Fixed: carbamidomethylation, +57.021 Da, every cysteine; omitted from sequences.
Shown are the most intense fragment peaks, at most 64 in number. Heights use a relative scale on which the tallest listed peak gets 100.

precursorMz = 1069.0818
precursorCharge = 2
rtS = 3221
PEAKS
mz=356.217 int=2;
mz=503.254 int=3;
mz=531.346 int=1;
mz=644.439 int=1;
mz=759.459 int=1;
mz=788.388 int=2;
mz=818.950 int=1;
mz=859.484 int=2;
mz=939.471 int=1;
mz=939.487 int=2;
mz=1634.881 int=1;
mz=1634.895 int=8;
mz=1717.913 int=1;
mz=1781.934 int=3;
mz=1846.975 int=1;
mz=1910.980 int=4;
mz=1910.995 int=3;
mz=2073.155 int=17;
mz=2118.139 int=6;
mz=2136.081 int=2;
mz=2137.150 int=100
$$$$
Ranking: {"IIEM(+15.99)PTSGYIEKDLSAILK": "90%"}
Molecular formula: C96H161N21O31S; Monoisotopic mass: 2136.1388 Da; Bond coverage: 8 of 18; Measured neutral mass: 2136.149 Da; Order not shown by the fragments: P5-S7, G8-K12, S15-I17, L18-K19
Peak assignments:
- 356.217: b3
- 503.254: b4
- 531.346: y5
- 644.439: y6
- 759.459: y7
- 788.388: b7
- 939.487: b17++
- 1634.895: y15
- 1781.934: y16
- 1846.975: y17-CH4SO
- 1910.980: y17
- 2137.150: precursor

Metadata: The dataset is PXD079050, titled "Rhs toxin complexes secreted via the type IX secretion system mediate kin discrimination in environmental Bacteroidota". Sample: Chryseobacterium nematophagum. Experimental condition: material: culture supernatant (secreted proteins); time: overnight culture; extract: TCA precipitation. Enzyme: trypsin. Instrument used: timsTOF HT.